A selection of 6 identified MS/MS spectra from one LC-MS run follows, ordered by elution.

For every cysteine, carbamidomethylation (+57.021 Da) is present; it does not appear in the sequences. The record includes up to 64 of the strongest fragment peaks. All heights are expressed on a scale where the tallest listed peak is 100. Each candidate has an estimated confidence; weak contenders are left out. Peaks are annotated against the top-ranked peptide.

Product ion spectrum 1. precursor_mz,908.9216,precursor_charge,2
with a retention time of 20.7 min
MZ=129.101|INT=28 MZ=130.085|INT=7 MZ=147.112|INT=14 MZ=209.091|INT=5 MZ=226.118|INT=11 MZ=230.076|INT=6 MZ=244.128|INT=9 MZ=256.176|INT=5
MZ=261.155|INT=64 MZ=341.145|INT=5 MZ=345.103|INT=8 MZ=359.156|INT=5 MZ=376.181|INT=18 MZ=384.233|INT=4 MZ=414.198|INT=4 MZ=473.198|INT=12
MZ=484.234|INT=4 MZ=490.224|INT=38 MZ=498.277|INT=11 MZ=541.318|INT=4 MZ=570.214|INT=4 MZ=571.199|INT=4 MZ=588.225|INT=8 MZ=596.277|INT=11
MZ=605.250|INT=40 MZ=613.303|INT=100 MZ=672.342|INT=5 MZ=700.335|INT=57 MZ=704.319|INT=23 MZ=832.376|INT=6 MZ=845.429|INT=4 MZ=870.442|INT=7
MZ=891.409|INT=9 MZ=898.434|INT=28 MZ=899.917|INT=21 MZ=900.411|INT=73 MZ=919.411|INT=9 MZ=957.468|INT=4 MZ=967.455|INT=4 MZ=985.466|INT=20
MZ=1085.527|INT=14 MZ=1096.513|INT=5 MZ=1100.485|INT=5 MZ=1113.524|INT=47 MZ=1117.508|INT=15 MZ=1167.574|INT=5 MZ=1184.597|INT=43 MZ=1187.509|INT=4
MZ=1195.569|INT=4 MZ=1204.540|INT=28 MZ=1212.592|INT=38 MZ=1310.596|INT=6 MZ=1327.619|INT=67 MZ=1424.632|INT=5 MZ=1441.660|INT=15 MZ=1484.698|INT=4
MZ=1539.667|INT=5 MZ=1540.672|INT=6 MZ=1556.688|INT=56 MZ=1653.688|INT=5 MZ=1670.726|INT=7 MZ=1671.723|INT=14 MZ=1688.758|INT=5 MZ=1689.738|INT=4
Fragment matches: {"b6": 613.303, "parent-NH3(2+)": 900.411, "b13": 1327.619, "y2": 261.155, "b7": 700.335, "b15": 1556.688, "b11": 1113.524, "a12": 1184.597, "y5": 605.250, "b12": 1212.592, "y4": 490.224, "y1-H2O": 129.101, "b9": 898.434, "y11": 1204.540, "y6": 704.319, "parent-H2O(2+)": 899.917, "b10": 985.466, "y3": 376.181, "y10": 1117.508, "b14": 1441.660, "a11": 1085.527, "b16 isotope": 1671.723, "y1": 147.112, "y4-NH3": 473.198, "b6-NH3": 596.277, "b5": 498.277, "y2-NH3": 244.128, "y8": 919.411, "int. DND": 345.103, "y5-NH3": 588.225, "b16": 1670.726, "y1-NH3": 130.085, "a9": 870.442, "y7": 832.376, "int. ND": 230.076, "b15-NH3 isotope": 1540.672, "b13-NH3": 1310.596, "b15-NH3": 1539.667, "y10-NH3": 1100.485, "y3-NH3": 359.156, "b2": 256.176, "a7": 672.342, "b14-NH3": 1424.632, "b10-H2O(2+)": 484.234, "b10-H2O": 967.455, "y11-NH3": 1187.509, "b4": 384.233, "b12-NH3": 1195.569, "a10": 957.468, "int. PTSQ": 414.198}
Leading candidate: RVGANDSPTSQVDNDNK
Chance of being right: 99%
Elemental formula: C71H117N25O31
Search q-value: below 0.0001

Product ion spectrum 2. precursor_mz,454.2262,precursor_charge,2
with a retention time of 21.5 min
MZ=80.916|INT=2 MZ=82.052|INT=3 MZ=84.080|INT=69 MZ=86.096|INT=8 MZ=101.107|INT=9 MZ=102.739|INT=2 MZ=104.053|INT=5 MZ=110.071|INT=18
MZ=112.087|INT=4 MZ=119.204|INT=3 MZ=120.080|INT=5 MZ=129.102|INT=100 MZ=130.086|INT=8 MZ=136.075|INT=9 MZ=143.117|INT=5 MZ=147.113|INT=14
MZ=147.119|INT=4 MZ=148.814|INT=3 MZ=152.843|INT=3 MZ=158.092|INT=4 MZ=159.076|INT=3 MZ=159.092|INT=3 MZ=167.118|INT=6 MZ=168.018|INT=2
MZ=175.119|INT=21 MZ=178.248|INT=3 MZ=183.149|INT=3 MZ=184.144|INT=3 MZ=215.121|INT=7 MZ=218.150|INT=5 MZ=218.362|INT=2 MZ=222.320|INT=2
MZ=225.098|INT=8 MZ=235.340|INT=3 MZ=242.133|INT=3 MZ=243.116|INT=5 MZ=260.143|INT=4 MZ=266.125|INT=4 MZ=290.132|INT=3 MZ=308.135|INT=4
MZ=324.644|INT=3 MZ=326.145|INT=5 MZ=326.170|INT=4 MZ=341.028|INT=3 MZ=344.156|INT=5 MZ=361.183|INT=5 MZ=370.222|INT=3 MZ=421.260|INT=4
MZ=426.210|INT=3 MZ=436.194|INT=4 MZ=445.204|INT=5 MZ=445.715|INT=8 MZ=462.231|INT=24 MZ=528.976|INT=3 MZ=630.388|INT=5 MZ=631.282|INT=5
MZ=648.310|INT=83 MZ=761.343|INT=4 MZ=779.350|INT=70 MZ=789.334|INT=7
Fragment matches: {"y5": 648.310, "y6": 779.350, "immonium K-NH3": 84.080, "y4": 462.231, "y1": 175.119, "a1": 101.107, "parent-NH3(2+)": 445.715, "b2-NH3": 243.116, "y5-NH3": 631.282, "immonium M": 104.053, "y4-NH3": 445.204, "y3": 361.183, "y3-NH3": 344.156, "immonium R-NH3": 112.087, "y1-NH3": 158.092, "b2": 260.143, "y6-H2O": 761.343, "immonium W": 159.092, "int. TG": 159.076, "b2-H2O": 242.133}
Leading candidate: KMWTGER
Chance of being right: 99%
Elemental formula: C39H62N12O11S
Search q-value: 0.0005

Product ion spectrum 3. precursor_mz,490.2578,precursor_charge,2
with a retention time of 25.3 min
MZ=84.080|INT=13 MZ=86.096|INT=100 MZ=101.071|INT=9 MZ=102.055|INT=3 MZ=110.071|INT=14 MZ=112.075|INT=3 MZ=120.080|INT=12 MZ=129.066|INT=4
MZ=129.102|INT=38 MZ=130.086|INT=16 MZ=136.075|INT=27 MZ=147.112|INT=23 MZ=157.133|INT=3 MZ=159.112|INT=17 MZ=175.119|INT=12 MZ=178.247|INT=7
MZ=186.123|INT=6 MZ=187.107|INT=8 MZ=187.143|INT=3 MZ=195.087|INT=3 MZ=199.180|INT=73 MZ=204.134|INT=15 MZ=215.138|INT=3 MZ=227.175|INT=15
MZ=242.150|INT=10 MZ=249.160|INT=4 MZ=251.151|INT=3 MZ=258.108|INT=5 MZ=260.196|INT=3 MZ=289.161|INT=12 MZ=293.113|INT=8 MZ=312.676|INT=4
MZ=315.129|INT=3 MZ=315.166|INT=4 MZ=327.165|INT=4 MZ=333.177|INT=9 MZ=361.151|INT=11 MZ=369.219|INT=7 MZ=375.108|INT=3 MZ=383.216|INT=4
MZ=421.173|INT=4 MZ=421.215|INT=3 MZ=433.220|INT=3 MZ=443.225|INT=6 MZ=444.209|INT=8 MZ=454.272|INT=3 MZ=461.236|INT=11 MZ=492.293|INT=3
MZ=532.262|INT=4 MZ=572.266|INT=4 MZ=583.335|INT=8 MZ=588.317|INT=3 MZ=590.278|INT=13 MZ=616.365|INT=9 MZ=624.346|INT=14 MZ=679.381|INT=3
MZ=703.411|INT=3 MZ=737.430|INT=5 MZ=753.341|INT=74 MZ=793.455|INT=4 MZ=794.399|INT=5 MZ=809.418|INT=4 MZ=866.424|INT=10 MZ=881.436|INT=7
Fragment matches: {"immonium L/I": 86.096, "y6": 753.341, "a2": 199.180, "y1-H2O": 129.102, "immonium Y": 136.075, "y1": 147.112, "y1-NH3": 130.086, "y2": 204.134, "b2": 227.175, "y5": 590.278, "immonium K-NH3": 84.080, "y4": 461.236, "y7": 866.424, "immonium Q": 101.071, "y3": 333.177, "int. YE": 293.113, "y2-NH3": 187.107, "y4-NH3": 444.209, "y4-H2O": 443.225, "y2-H2O": 186.123, "int. EQ": 258.108, "y3-H2O": 315.166, "int. YEQ": 421.173, "y5-H2O": 572.266, "immonium E": 102.055, "int. QEG": 315.129}
Leading candidate: LIYEQEGK
Chance of being right: 99%
Elemental formula: C44H70N10O15
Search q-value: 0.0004

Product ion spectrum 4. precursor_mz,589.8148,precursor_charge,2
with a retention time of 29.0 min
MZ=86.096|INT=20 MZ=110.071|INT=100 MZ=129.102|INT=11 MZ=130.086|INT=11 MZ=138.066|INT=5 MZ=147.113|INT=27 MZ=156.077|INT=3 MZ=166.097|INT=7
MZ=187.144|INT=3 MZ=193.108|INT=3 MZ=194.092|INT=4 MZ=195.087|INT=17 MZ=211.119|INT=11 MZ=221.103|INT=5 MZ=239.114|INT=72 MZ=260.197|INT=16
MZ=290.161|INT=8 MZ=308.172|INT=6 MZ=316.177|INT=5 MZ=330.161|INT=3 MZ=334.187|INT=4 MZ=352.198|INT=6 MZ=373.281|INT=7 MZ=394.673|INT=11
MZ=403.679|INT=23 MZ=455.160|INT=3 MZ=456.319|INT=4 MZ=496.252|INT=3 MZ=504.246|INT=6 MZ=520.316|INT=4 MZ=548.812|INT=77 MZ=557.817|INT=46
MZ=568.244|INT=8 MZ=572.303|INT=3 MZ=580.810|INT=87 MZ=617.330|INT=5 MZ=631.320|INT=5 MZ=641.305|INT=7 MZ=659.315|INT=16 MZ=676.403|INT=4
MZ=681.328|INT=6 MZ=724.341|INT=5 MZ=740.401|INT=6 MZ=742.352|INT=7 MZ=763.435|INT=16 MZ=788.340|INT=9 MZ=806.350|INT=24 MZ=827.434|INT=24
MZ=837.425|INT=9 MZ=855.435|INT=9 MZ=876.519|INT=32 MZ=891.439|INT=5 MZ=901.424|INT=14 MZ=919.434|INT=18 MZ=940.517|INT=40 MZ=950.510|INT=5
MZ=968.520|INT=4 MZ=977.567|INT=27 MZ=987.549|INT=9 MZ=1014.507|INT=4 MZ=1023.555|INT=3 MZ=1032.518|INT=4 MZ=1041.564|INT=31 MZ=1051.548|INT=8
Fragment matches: {"immonium H": 110.071, "parent-H2O(2+)": 580.810, "b2": 239.114, "parent-CH4SO(2+)": 557.817, "y8": 940.517, "y8-CH4SO": 876.519, "y9": 1041.564, "y1": 147.113, "y9-CH4SO": 977.567, "y7": 827.434, "b7": 806.350, "b7(2+)": 403.679, "immonium L/I": 86.096, "b8": 919.434, "b6": 659.315, "y2": 260.197, "y7-CH4SO": 763.435, "b8-H2O": 901.424, "a2": 211.119, "y1-NH3": 130.086, "y1-H2O": 129.102, "b7-H2O(2+)": 394.673, "b7-H2O": 788.340, "b8-CH4SO": 855.435, "b6-H2O": 641.305, "y3": 373.281, "b7-CH4SO": 742.352, "y6": 740.401, "b3": 352.198, "b2-H2O": 221.103, "a6": 631.320, "a8": 891.439, "b9": 1032.518, "b3-H2O": 334.187, "y6-CH4SO": 676.403, "b9-CH4SO": 968.520, "b9-H2O": 1014.507, "y4-CH4SO": 456.319, "y4": 520.316, "int. SGYM(+15.99)": 455.160, "b6(2+)": 330.161, "b5": 496.252, "y9-H2O": 1023.555}
Leading candidate: HTISGYM(+15.99)LIK
Chance of being right: 99%
Elemental formula: C53H87N13O15S
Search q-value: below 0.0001

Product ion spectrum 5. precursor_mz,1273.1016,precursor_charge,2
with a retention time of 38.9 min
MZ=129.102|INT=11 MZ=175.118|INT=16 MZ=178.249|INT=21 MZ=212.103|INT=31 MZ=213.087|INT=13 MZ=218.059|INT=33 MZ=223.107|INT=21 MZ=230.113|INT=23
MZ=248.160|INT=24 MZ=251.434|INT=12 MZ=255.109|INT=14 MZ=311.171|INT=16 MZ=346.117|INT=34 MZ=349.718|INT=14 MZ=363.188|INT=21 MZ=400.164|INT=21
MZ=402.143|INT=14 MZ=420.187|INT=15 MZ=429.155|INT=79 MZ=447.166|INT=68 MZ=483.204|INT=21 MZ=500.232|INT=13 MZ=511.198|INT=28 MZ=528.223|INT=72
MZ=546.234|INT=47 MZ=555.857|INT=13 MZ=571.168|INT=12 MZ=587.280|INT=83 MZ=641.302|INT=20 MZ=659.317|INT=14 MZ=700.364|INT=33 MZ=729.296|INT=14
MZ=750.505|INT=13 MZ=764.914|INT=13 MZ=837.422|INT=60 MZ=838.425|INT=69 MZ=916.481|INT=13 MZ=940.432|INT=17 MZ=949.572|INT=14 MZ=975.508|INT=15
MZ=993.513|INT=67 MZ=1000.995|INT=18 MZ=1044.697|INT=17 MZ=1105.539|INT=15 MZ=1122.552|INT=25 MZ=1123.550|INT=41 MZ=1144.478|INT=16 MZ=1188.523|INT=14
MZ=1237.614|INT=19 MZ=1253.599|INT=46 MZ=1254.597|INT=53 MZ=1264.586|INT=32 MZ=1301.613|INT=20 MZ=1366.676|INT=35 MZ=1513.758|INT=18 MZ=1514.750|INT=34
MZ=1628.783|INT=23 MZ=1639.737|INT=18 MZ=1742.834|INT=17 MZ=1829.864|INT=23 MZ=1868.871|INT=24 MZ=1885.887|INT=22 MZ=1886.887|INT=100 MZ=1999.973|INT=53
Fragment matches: {"y17": 1886.887, "y5": 587.280, "b4-H2O": 429.155, "b5-H2O": 528.223, "b4": 447.166, "y9": 993.513, "y7": 837.422, "y18": 1999.973, "y11 isotope": 1254.597, "b5": 546.234, "y11": 1253.599, "y12": 1366.676, "b3": 346.117, "y6": 700.364, "b2": 218.059, "parent-NH3(2+)": 1264.586, "int. QT-H2O": 212.103, "y10": 1122.552, "y2": 248.160, "y17-H2O": 1868.871, "y16": 1829.864, "int. QT": 230.113, "y3": 363.188, "b6-H2O": 641.302, "y13": 1513.758, "y15": 1742.834, "y10-NH3": 1105.539, "y9-H2O": 975.508, "b6": 659.317, "y1-H2O": 129.102}
Leading candidate: GCQTVIGSDNFLMEGVHISHDTK
Chance of being right: 85%
Elemental formula: C107H169N31O37S2
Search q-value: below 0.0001
Protein match: Acyl-ACP--UDP-N-acetylglucosamine O-acyltransferase (CTM53_02860, A0AAJ3VDW6)

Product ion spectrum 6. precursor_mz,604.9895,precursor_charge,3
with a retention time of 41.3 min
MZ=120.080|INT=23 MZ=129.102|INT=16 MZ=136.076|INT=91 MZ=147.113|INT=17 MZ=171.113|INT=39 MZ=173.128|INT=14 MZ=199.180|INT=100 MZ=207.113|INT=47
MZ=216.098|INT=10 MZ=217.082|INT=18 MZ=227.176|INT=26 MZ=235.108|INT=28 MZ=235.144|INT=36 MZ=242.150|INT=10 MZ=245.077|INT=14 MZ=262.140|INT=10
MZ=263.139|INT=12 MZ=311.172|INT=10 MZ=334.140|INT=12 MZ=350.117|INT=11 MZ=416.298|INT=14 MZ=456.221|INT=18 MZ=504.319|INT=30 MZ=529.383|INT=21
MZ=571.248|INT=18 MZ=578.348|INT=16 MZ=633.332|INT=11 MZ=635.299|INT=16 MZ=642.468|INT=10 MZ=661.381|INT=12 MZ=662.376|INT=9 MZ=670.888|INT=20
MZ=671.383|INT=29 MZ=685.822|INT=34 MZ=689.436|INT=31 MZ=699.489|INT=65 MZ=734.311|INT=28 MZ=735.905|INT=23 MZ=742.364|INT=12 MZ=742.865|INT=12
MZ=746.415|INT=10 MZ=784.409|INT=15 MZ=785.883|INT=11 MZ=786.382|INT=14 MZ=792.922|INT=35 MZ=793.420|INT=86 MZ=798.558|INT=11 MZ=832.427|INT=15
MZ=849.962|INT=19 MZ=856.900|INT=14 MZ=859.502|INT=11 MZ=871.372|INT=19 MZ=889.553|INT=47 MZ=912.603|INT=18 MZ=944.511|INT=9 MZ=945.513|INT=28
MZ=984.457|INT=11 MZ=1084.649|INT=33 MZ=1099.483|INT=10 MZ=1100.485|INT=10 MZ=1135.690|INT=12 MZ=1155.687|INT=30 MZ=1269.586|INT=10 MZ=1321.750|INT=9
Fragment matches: {"immonium Y": 136.076, "y8": 889.553, "a2": 207.113, "y6": 689.436, "y4": 504.319, "b2": 235.108, "immonium F": 120.080, "y1": 147.113, "y1-H2O": 129.102, "y12(2+)": 661.381, "int. GEF": 334.140, "y10": 1135.690, "y12": 1321.750}
Leading candidate: YAEQGEFVSIGKPLFK
Chance of being right: 90%
Elemental formula: C86H129N19O24
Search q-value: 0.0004

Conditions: This sample is of Prevotella intermedia ATCC 25611 = DSM 20706 origin. Prevotella intermedia was fractionated into membrane, soluble, detergent-extracted inner membrane and outer membrane vesicle samples to characterise its O-glycoproteome. Some membrane and vesicle samples were partially deglycosylated with trifluoromethanesulfonic acid. Proteins were separated by SDS-PAGE into 12 gel segments, digested and analysed by LC-MS/MS. Cells lysed and fractionated; SDS-PAGE into 12 gel segments, in-gel trypsin digestion; Dionex UHPLC with Orbitrap Fusion Lumos, FAIMS, HCD/CID/ETD/EThcD. Conditions of this sample: strain: ATCC 25611. Proteins were cut into peptides with trypsin. Data were collected on Orbitrap Fusion Lumos.